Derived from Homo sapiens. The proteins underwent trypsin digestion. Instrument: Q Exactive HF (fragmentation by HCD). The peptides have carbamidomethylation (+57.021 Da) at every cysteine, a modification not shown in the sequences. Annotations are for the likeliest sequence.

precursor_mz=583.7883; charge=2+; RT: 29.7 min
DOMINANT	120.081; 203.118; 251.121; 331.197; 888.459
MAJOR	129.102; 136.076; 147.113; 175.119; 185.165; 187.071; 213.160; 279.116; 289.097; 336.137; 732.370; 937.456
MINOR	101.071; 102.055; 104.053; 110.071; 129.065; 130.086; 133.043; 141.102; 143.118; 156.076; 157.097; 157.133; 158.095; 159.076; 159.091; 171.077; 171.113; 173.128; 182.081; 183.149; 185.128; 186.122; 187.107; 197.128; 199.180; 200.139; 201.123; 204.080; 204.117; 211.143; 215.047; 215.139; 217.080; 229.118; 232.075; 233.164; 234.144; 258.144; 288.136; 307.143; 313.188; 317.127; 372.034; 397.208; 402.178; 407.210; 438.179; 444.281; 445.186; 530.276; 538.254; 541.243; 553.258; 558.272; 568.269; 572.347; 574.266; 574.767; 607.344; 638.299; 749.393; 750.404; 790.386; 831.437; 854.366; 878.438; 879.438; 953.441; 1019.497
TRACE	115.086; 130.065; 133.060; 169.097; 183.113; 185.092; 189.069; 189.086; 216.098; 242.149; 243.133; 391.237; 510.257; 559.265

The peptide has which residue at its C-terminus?
K, that is, lysine.

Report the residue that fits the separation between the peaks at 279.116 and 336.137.
The interval measures 57.021 and matches glycine (G), residue mass 57.021.

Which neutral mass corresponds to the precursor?
Neutral mass = 2 × (m/z − 1.00728) = 1165.562 Da.

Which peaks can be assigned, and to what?
a2	251.121
immonium F	120.081
y3	331.197
y8	888.459
y1-18	129.102
y1	147.113
y6	732.370
b2	279.116
b3	336.137
y1-17	130.086
immonium M	104.053
y4	444.281
y2	234.144
immonium C(cam)	133.043
immonium Q	101.071
y3-18	313.188
y7	831.437
CQL internal	402.178
GVCQ internal	445.186
y9	1019.497
GVC internal	317.127
MGV internal	288.136
y9^2	510.257

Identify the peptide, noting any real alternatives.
{"FMGVCQLPSK": 0.99}